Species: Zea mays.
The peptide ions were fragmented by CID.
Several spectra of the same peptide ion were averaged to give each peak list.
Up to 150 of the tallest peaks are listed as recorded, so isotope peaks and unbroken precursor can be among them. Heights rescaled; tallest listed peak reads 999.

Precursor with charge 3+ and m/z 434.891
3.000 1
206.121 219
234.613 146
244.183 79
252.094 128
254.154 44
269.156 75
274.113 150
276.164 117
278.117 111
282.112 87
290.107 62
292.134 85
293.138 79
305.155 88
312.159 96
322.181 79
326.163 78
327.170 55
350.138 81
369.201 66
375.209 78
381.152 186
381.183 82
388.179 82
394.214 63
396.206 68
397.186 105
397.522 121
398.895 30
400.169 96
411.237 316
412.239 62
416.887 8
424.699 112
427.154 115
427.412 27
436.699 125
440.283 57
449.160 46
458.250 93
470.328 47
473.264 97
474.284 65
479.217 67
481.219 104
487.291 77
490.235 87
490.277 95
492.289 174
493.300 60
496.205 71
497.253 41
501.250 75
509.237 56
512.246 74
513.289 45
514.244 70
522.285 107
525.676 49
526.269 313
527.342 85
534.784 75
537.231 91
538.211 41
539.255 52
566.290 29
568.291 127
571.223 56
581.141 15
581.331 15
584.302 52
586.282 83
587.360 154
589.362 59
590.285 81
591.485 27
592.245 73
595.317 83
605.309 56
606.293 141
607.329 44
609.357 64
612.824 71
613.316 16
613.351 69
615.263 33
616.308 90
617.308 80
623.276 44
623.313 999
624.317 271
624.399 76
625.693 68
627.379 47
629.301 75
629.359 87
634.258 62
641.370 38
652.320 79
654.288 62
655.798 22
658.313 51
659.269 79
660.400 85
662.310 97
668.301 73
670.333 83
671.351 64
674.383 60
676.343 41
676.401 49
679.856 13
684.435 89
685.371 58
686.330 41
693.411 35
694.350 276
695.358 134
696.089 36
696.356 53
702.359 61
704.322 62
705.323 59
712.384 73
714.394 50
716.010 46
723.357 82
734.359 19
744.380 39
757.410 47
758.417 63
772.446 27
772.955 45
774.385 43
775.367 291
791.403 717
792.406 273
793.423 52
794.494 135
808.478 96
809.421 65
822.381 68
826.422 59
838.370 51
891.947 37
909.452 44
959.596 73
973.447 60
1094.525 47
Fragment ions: y3 +HVR (411.24), y3^2+ (206.12), y4 +D (526.27), y5 +P (623.31), y5^2+ (312.16), y6 +A (694.35), y7 +P (791.40), y7^2+ (396.21), y10^3+ +PDW (397.19), b3 +LPD (326.16), b4 +W (512.25), y3-NH3 (394.21), y4-NH3 (509.24), y5-H2O (605.31), y5-NH3 (606.29), y6-H2O (676.34), y7-NH3 (774.39), y10-H2O^2+ (586.28), b6-H2O (662.31), internal-PDH (350.14), internal-PDWP (496.21), y10^3+ iso1 (397.52), y3 iso1 (412.24), y5 iso1 (624.32), y6 iso1 (695.36), y6 iso2 (696.36), y7 iso1 (792.41)
Leading candidate: LPDWPAPDHVR, probability 0.99
Formula: C60H87N17O16; Calculated mass: 1301.6517 Da; Backbone bonds with an ion: 7 of 10